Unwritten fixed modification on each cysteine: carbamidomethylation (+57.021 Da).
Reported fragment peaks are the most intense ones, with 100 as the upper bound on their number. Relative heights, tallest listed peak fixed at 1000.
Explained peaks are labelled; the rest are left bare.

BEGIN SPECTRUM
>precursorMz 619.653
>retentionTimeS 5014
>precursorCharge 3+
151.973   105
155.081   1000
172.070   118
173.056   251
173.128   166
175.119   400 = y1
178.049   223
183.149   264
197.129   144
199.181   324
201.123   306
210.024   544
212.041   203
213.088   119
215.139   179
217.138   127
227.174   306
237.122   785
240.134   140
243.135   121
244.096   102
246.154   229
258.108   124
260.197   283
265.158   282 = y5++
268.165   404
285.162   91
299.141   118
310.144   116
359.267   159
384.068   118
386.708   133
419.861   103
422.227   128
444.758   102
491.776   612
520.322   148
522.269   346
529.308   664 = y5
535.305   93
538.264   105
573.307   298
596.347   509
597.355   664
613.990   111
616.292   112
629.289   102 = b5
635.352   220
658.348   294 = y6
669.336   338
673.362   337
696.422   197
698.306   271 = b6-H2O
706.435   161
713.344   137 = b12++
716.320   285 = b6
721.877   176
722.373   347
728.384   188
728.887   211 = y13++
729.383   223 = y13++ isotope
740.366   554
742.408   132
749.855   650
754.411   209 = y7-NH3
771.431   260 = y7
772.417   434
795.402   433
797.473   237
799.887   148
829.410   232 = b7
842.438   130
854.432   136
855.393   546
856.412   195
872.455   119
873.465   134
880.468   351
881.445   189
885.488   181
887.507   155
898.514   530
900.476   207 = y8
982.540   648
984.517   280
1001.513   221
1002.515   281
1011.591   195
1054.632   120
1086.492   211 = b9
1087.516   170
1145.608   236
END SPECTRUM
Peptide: DREDISLQELEPAVSR
Chance of being right: 0.90
Lower-ranked matches: -
Formula: C77H129N23O30
Theoretical neutral mass: 1855.9276 Da
Intensity explained: 17%
Bond coverage: 10 of 15
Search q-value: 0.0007

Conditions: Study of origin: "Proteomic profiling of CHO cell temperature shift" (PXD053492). Sample: Cricetulus griseus. Experimental condition: strain: CHO-K1 (monoclonal antibody producing); material: cells; medium: SFM-II; treatment: temperature shift to 31 °C. Protein digestion was performed with trypsin. MS instrument: Orbitrap Eclipse | fragmentation: HCD.